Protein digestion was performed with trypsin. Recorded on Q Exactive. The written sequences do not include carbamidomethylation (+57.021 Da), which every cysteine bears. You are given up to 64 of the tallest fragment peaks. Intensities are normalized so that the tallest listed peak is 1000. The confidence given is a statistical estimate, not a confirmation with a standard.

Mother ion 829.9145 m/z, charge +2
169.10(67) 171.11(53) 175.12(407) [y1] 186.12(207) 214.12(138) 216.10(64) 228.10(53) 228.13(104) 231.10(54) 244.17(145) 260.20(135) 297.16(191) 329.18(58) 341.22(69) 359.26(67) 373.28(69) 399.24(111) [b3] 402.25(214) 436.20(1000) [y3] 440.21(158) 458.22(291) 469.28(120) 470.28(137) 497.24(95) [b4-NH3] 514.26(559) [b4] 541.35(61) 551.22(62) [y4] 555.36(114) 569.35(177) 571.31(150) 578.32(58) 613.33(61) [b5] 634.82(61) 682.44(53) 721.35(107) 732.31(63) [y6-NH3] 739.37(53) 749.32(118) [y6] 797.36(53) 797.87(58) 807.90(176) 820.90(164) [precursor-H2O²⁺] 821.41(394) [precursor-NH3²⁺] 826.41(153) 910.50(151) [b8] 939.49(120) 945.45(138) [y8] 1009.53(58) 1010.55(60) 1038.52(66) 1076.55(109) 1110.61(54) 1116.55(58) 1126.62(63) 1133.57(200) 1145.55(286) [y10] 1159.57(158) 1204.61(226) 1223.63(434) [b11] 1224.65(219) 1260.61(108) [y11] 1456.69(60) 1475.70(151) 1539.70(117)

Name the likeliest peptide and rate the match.
#1 RIEDVTPVPTDCTR [0.99]

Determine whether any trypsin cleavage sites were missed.
Missed after R1; count 1.

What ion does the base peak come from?
It is y3 at m/z 436.20: the last 3 residues (CTR), charge 1+.

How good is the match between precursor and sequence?
The calculated m/z comes out at 829.9120, for an error of +3.1 ppm.

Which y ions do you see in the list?
y1, y3, y4, y6, y8, y10 and y11.